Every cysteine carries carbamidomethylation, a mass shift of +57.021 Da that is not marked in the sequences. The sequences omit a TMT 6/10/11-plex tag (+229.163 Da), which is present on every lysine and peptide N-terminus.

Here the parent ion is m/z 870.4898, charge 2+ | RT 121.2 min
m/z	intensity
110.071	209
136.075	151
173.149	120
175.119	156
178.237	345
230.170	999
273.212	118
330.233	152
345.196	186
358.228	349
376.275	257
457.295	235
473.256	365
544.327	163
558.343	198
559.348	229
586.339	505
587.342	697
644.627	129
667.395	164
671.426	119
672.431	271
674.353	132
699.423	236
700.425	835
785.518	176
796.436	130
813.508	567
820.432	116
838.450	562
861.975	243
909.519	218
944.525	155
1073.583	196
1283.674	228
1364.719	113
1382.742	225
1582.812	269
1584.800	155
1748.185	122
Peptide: QVSTWIEQYK
Est. probability: 99%
Modified residues: only the fixed ones
Elemental formula: C75[13C]8H128N16[15N]2O22
Monoisotopic mass: 1738.9660 Da
Precursor error: -0.5 ppm
Protein match: Acyl-CoA dehydrogenase family member 11 (ACAD11, A0ABI8A4X9)
Organism: Felis catus
Peak labels: 376.275 [y1], 667.395 [y3], 796.436 [y4], 909.519 [y5], 1283.674 [y8], 1382.742 [y9], 358.228 [b1], 457.295 [b2], 544.327 [b3], 944.525 [b6], 1073.583 [b7], 1364.719 [b9], 330.233 [a1], 861.975 [precursor-NH3++], 136.075 [Imm-Y], 230.170 [intact tag]

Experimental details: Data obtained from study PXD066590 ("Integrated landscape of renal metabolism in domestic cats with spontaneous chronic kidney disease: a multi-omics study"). The biological source of the sample is Felis catus. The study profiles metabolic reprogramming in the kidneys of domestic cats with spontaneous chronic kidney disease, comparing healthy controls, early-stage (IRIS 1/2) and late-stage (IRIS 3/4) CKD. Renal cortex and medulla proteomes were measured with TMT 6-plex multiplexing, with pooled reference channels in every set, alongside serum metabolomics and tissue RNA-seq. Sample details: material: kidney cortex. The proteins underwent trypsin digestion. Instrument used: Orbitrap Fusion Lumos.